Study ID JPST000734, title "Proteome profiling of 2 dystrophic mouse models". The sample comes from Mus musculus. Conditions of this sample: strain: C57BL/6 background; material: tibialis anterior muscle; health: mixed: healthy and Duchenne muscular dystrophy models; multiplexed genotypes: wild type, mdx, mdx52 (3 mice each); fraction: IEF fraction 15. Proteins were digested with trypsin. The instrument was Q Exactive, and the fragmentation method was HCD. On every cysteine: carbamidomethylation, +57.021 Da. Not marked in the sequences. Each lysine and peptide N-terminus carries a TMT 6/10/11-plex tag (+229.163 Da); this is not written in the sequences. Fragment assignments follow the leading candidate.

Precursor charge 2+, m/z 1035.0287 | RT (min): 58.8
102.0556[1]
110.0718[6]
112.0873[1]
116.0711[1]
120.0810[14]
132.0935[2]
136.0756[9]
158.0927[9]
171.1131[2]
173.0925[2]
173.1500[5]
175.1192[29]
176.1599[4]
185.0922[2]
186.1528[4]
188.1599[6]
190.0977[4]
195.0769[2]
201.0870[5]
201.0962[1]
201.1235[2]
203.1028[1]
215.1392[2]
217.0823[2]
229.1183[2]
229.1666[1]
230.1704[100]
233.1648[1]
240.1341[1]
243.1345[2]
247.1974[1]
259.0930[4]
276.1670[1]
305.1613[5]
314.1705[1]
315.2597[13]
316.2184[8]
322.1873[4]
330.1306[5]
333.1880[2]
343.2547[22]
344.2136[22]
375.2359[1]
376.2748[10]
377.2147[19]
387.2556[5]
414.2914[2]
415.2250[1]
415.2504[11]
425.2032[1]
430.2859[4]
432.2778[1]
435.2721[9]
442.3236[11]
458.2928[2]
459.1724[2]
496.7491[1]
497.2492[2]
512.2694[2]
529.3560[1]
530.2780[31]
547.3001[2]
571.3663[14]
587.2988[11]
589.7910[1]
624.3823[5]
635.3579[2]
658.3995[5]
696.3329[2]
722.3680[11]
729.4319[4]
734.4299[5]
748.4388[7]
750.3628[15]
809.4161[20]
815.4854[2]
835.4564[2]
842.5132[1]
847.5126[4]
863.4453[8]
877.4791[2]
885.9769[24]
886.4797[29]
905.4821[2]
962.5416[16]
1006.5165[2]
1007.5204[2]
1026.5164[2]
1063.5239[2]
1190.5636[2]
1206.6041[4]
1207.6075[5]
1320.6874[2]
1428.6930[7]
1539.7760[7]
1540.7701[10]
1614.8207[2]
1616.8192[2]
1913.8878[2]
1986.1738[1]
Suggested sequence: unknown